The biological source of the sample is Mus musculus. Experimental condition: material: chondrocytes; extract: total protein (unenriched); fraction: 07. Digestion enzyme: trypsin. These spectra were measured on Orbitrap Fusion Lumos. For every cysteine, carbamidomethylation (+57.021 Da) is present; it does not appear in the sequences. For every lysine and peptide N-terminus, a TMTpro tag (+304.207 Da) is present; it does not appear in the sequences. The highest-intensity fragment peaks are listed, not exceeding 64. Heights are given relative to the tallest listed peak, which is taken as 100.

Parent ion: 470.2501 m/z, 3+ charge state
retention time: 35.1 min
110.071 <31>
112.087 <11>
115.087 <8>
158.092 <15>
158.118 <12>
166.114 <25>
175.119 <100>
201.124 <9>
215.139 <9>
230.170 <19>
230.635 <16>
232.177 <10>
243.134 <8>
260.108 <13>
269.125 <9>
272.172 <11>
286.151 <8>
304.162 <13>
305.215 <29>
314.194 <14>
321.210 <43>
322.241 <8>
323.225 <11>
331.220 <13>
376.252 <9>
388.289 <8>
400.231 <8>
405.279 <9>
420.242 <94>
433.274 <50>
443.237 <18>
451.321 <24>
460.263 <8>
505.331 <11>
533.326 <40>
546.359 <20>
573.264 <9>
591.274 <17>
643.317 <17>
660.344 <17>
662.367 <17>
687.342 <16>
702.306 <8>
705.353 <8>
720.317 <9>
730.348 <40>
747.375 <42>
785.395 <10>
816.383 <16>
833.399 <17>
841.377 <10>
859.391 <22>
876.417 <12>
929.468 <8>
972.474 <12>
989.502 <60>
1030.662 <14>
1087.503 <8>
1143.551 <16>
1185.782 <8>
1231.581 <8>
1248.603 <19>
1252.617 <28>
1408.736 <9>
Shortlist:
1. DLESAEERR (0.99)
Modified residues: only the fixed ones
Error: +0.4 ppm
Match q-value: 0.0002
Species: Mus musculus
Assignments: y1+ +R 175.12, y2+ +R 331.22, y2++ 166.11, y3+ +E 460.26, y3++ 230.64, y5+ +AE 660.34, y6+ +S 747.38, y7+ +E 876.42, y8+ +L 989.50, b1+ +D 420.24, b2+ +L 533.33, b3+ +E 662.37, y1-NH3+ 158.09, y2-NH3+ 314.19, y3-NH3+ 443.24, y4-H2O++ 286.15, y5-NH3+ 643.32, y6-NH3+ 730.35, y7-NH3+ 859.39, y8-NH3+ 972.47, a2+ 505.33, precursor+ 1408.74, internal LE-CO 215.14, internal LE 243.13, imm. R-NH3 112.09, intact tag 305.22